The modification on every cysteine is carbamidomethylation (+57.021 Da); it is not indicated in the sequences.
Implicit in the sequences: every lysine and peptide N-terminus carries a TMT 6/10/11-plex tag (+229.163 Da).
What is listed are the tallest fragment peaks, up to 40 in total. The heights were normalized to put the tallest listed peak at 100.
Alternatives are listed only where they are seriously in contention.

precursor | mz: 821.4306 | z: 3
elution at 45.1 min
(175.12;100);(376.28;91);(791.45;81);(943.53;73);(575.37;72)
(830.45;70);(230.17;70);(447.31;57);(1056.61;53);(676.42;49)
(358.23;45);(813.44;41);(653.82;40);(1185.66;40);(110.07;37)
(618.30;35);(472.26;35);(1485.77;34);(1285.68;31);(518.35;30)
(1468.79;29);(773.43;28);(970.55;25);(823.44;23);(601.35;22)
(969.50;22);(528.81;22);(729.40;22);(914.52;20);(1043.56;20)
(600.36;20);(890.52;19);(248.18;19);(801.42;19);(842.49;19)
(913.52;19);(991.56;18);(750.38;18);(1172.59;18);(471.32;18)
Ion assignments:
376.28	y1
969.50	b7
618.30	b9++
653.82	b10++
110.07	H immonium
230.17	cleaved tag
Plausible peptides: {"GHPGDIYHEAWANYFVK": 0.90}
PTMs: only the fixed ones
Intensity explained: 20%
Bond coverage: 4 of 16
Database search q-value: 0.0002
Observed mass: 2461.270 Da

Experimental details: The sample was prepared from Rattus norvegicus. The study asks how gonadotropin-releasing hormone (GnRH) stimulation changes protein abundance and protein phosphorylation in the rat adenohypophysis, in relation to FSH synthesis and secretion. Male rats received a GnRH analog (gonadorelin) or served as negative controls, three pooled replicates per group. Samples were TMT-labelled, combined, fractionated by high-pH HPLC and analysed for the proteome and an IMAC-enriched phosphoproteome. Conditions of this sample: material: adenohypophysis; multiplexed conditions: negative control and GnRH (gonadorelin) treated. The protease used was trypsin. MS/MS on Q Exactive HF, fragmentation by HCD.